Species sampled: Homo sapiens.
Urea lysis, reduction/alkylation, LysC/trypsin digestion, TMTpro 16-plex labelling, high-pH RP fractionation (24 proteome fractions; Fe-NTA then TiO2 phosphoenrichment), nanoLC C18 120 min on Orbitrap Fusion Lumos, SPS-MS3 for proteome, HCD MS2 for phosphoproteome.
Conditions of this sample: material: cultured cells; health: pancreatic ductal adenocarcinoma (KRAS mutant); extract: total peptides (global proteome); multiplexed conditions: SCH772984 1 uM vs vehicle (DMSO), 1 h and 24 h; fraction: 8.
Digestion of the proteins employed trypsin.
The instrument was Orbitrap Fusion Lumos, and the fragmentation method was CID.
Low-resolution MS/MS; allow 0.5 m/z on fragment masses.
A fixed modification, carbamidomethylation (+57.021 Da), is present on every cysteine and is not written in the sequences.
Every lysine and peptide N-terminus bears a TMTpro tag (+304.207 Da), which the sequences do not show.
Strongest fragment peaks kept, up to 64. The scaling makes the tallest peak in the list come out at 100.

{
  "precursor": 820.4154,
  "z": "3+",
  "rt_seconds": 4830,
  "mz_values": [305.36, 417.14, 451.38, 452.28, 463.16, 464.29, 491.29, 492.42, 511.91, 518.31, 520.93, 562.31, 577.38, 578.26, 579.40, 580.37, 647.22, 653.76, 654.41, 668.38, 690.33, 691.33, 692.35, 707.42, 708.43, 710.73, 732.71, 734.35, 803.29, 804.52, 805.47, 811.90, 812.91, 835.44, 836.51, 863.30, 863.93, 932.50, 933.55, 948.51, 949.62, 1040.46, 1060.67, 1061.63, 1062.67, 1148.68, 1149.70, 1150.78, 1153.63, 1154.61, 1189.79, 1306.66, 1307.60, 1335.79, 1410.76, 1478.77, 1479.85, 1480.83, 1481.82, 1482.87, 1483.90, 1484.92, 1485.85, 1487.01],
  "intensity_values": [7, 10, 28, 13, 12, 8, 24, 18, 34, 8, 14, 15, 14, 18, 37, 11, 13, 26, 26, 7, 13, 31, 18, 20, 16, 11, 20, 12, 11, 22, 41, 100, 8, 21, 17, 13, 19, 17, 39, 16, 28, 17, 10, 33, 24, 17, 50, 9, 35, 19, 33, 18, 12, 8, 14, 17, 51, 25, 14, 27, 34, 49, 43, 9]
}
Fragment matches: 417.14 = y3 +QNR, 518.31 = y4 +T, 647.22 = y5 +E, 734.35 = y6 +S, 1306.66 = y12, 653.76 = y12(2+), 710.73 = y13(2+) +L, 803.29 = y15(2+) +SV, 1040.46 = b6, 520.93 = b6(2+), 1153.63 = b7 +L, 732.71 = b11(2+), 863.93 = b13(2+) +YV, 562.31 = b2-H2O, 1154.61 = b7 13C
Peptide candidates:
#1 FQNCSVLPGGVYVSETQNR: 90%
Mods: only the fixed ones
Chemical formula: C100[13C]7H168N28[15N]2O34S
Theoretical neutral mass: 2458.2235 Da
Precursor mass error: +0.3 ppm
Intensity explained: 18%
Bonds covered: 8 of 18
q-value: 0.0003
Protein match: Nuclear pore complex protein Nup160 (NUP160, Q12769)
Position in protein: 132-150